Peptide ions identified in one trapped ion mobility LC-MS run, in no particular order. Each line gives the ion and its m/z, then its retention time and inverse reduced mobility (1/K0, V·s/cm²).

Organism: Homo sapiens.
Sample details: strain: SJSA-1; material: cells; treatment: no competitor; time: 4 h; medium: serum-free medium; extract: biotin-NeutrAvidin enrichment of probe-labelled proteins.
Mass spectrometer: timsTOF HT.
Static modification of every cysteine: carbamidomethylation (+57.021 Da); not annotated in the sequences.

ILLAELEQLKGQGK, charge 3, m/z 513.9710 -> 1/K0 0.882, RT 14.4 min
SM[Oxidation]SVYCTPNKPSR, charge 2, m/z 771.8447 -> 1/K0 1.030, RT 4.1 min
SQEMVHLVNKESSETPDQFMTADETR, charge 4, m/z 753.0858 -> 1/K0 0.885, RT 12.0 min
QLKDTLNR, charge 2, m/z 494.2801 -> 1/K0 0.907, RT 4.2 min
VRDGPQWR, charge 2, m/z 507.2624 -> 1/K0 0.860, RT 4.6 min
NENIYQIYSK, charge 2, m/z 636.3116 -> 1/K0 0.992, RT 9.5 min
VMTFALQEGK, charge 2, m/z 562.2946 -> 1/K0 0.928, RT 8.0 min
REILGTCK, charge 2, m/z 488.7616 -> 1/K0 0.862, RT 4.2 min
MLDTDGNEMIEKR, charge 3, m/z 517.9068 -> 1/K0 0.854, RT 7.7 min
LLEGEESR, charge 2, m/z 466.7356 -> 1/K0 0.858, RT 4.4 min
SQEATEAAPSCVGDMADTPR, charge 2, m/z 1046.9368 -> 1/K0 1.201, RT 8.1 min
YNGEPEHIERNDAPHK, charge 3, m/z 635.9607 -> 1/K0 0.878, RT 3.6 min
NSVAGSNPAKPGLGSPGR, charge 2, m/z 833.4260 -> 1/K0 1.118, RT 5.0 min
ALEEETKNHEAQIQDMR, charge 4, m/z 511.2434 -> 1/K0 0.883, RT 6.8 min
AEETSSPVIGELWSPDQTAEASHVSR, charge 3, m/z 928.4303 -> 1/K0 1.050, RT 14.5 min
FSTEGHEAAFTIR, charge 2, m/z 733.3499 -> 1/K0 1.041, RT 8.4 min
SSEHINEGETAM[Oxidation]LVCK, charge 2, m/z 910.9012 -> 1/K0 1.130, RT 7.1 min
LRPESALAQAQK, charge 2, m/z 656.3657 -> 1/K0 1.009, RT 6.0 min
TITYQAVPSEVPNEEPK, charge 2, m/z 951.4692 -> 1/K0 1.150, RT 9.6 min
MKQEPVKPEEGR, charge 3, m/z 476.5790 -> 1/K0 0.876, RT 2.9 min
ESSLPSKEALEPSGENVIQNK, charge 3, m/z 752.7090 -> 1/K0 1.037, RT 9.1 min
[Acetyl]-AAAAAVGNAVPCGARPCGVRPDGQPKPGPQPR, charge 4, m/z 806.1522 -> 1/K0 1.021, RT 9.2 min